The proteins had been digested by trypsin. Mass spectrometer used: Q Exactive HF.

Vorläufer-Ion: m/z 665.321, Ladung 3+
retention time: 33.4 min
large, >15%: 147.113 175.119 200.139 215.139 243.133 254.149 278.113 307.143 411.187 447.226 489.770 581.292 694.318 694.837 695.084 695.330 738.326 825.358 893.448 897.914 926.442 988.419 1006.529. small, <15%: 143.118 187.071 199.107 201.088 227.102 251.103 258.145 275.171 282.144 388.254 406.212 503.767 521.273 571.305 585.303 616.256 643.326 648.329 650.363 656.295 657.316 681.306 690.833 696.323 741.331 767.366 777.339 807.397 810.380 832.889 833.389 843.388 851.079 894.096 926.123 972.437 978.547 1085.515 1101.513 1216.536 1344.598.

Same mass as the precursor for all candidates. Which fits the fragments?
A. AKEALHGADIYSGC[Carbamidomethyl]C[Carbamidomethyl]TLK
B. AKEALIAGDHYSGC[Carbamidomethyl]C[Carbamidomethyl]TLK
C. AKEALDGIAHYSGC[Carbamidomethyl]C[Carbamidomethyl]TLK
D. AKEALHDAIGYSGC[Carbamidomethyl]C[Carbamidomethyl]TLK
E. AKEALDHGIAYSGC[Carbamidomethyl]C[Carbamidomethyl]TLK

A, i.e. AKEALHGADIYSGC[Carbamidomethyl]C[Carbamidomethyl]TLK. Matching the b and y ions to the spectrum gives 20 for A, 14 for B, 14 for C, 16 for D and 14 for E.

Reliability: 0.99
Explained peaks: 147.11 [y1], 187.07 [int AD], 200.14 [b2], 201.09 [int EA], 215.14 [int TL], 251.10 [int YS], 258.15 [int KE], 447.23 [b9^2], 503.77 [b10^2], 521.27 [y4], 585.30 [b11^2], 648.33 [b13-18^2], 650.36 [b6], 657.32 [b13^2], 681.31 [y5], 738.33 [y6], 741.33 [y13^2], 825.36 [y7], 833.39 [y15^2], 893.45 [b9], 897.91 [y16^2], 988.42 [y8], 1006.53 [b10], 1101.51 [y9], 1216.54 [y10], 1344.60 [y12]